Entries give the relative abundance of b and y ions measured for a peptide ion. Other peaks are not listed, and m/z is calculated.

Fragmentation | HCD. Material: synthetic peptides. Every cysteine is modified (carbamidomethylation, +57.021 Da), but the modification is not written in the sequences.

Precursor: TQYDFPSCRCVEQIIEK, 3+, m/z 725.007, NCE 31
147.113 8 y1
230.114 50 b2
276.155 9 y2
389.239 8 y3
393.177 2 b3
502.324 2 y4
508.204 2 b4
630.382 2 y5
711.347 4 y11^2+
759.425 2 y6
759.874 50 y12^2+
833.408 58 y13^2+
890.921 37 y14^2+
972.453 100 y15^2+
1036.482 2 y16^2+

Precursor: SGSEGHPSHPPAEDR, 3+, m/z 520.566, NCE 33
145.061 9 b2
175.119 12 y1
232.093 5 b3
290.146 10 y2
294.143 10 y5^2+
342.669 100 y6^2+
411.199 2 y7^2+
438.683 10 b9^2+
487.210 3 b10^2+
490.226 4 y4
503.241 45 y9^2+
555.216 13 b6
571.771 8 y10^2+
587.278 46 y5
600.281 16 y11^2+
664.803 9 y12^2+
684.331 37 y6
693.289 3 b14^2+
708.319 14 y13^2+
736.829 8 y14^2+
739.301 3 b8
876.359 23 b9
1005.475 7 y9

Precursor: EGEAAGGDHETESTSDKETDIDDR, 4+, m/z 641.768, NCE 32
175.119 16 y1
187.071 12 b2
290.146 57 y2
316.114 3 b3
387.151 2 b4
405.173 7 y3
496.238 12 y8^2+
518.257 14 y4
553.752 4 y9^2+
597.268 4 y10^2+
626.605 12 y16^3+
633.284 18 y5
647.792 4 y11^2+
664.947 3 y17^3+
683.954 10 y18^3+
691.307 17 y12^2+
702.961 100 y19^3+
720.633 10 b21^3+
726.640 79 y20^3+
734.332 35 y6
750.319 31 y21^3+
755.829 3 y13^2+
793.334 3 y22^3+
797.318 4 b23^3+
806.353 17 y14^2+
812.341 3 y23^3+
863.374 34 y7
870.874 11 y15^2+
939.403 6 y16^2+
991.469 7 y8
1053.938 7 y19^2+
1089.457 3 y20^2+
1106.496 4 y9

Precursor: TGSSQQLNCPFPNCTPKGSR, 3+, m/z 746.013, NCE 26
159.076 10 b2
175.119 3 y1
246.108 4 b3
272.664 8 y5^2+
319.172 2 y3
403.203 3 y7^2+
461.199 12 b5
508.751 90 y9^2+
544.320 10 y5
582.285 8 y10^2+
589.258 11 b6
630.811 94 y11^2+
645.368 4 y6
702.342 31 b7
710.827 71 y12^2+
767.848 100 y13^2+
805.398 8 y7
816.385 14 b8
824.390 93 y14^2+
888.419 57 y15^2+
919.441 4 y8
952.449 19 y16^2+
976.415 20 b9
995.965 12 y17^2+
1016.494 61 y9
1039.481 12 y18^2+
1220.536 11 b11
1260.615 8 y11

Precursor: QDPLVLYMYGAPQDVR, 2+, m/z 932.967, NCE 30
175.119 23 y1
274.187 63 y2
454.230 23 b4
553.298 24 b5
614.326 62 y5
666.382 16 b6
685.363 15 y6
742.384 57 y7
905.448 89 y8
1036.488 58 y9
1199.551 85 y10
1312.635 100 y11

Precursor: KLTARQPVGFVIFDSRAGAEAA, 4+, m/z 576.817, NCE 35
161.092 56 y2
242.186 9 b2
349.719 2 b6^2+
398.245 2 b7^2+
447.780 15 b8^2+
476.290 13 b9^2+
549.825 81 b10^2+
570.372 3 b5
599.359 100 b11^2+
606.012 2 b16^3+
629.691 2 b17^3+
645.331 4 y7
648.699 6 b18^3+
655.901 27 b12^2+
672.378 13 b19^3+
698.431 6 b6
715.392 24 b20^3+
729.435 4 b13^2+
732.363 11 y8
739.071 3 b21^3+
755.388 2 y15^2+
786.948 5 b14^2+
847.390 14 y9
894.552 4 b8
951.573 6 b9
972.544 3 b18^2+
994.459 11 y10
1008.063 3 b19^2+
1072.584 11 b20^2+
1098.642 9 b10
1197.710 7 b11

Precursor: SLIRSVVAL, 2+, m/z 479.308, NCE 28
132.102 69 y1
201.123 9 b2
203.139 76 y2
279.174 1 b5^2+
302.207 3 y3
314.207 1 b3
328.708 9 b6^2+
378.242 4 b7^2+
413.761 2 b8^2+
470.309 4 b4
488.308 1 y5
557.341 4 b5
644.409 5 y6
656.409 43 b6
755.477 100 b7
757.493 17 y7
826.515 61 b8
870.577 1 y8

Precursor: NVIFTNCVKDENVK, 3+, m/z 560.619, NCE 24
147.113 2 y1
214.119 22 b2
246.181 1 y2
327.203 5 b3
360.224 1 y3
366.698 1 y6^2+
416.232 1 y7^2+
474.271 1 b4
489.267 1 y4
496.247 1 y8^2+
553.269 3 y9^2+
575.319 1 b5
603.793 11 y10^2+
604.294 6 y5
660.816 1 b11^2+
677.327 47 y11^2+
689.362 1 b6
732.389 1 y6
733.869 100 y12^2+
783.403 1 y13^2+
831.457 1 y7
991.488 1 y8
1105.531 1 y9
1206.578 1 y10
1320.625 1 b11

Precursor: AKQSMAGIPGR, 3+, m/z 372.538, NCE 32
165.100 27 y3^2+
175.119 53 y1
200.139 4 b2
232.140 16 y2
328.198 3 b3
329.193 100 y3
415.230 3 b4
442.277 3 y4
499.299 15 y5
546.270 4 b5
570.336 8 y6
617.308 1 b6
674.329 8 b7
701.376 1 y7
788.408 1 y8

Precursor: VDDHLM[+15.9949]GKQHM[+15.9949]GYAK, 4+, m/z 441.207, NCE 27
147.113 5 y1
215.103 3 b2
218.150 2 y2
361.668 2 y6^2+
381.213 1 y3
393.185 1 b10^3+
432.546 1 y11^3+
438.235 4 y4
442.197 1 b11^3+
467.188 2 b4
478.232 11 y12^3+
516.575 20 y13^3+
518.256 4 y9^2+
554.917 100 y14^3+
585.270 4 y5
589.275 1 b10^2+
591.773 5 y10^2+
648.315 6 y11^2+
691.303 2 b12^2+
716.845 1 y12^2+
722.329 3 y6
850.388 1 y7

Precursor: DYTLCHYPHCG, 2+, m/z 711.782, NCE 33
236.070 64 y2
279.098 49 b2
373.129 54 y3
380.145 41 b3
385.656 5 y6^2+
465.671 15 y7^2+
470.182 100 y4
493.229 6 b4
522.213 14 y8^2+
572.737 25 y9^2+
594.251 12 b9^2+
633.245 23 y5
653.260 4 b5
654.268 10 y10^2+
770.304 18 y6
790.319 15 b6
930.335 24 y7
953.382 15 b7
1043.419 11 y8
1050.435 4 b8
1144.466 10 y9
1187.494 4 b9

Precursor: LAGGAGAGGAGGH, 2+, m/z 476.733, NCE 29
156.077 100 y1
185.128 15 b2
213.098 3 y2
242.150 3 b3
270.120 3 y3
299.171 6 b4
398.178 5 y5
455.200 15 y6
526.237 6 y7
583.258 16 y8
654.295 4 y9
711.317 3 y10
768.338 30 y11
839.375 7 y12

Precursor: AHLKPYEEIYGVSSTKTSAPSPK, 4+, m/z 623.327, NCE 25
147.113 1 y1
209.103 3 b2
244.166 1 y2
322.187 1 b3
344.187 1 y7^2+
397.219 1 y12^3+
408.235 1 y8^2+
420.224 1 b7^2+
428.250 1 y4
450.282 1 b4
470.581 1 y14^3+
484.745 4 b8^2+
499.287 1 y5
502.275 1 y10^2+
541.287 3 b9^2+
545.791 1 y11^2+
586.320 1 y6
595.325 1 y12^2+
622.819 2 b10^2+
623.836 100 y13^2+
651.330 1 b11^2+
681.009 1 y19^3+
687.367 2 y7
700.864 1 b12^2+
705.367 9 y14^2+
710.398 1 b6
723.707 1 y20^3+
761.402 4 y21^3+
761.909 2 y15^2+
826.430 1 y16^2+
839.441 1 b7
890.952 1 y17^2+
968.484 2 b8
1003.542 1 y10
1021.010 1 y19^2+
1032.026 1 b19^2+
1081.568 1 b9

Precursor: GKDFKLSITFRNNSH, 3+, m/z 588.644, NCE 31
156.077 100 y1
186.124 32 b2
243.109 10 y2
301.151 23 b3
438.210 7 y7^2+
445.261 4 b8^2+
448.219 11 b4
494.752 4 y8^2+
538.268 15 y9^2+
576.314 7 b5
594.810 35 y10^2+
658.857 26 y11^2+
732.391 31 y12^2+
761.412 8 b13^2+
774.364 5 y6
776.430 4 b7
789.905 46 y13^2+
804.928 27 b14^2+
875.412 17 y7
1075.528 14 y9
1188.612 8 y10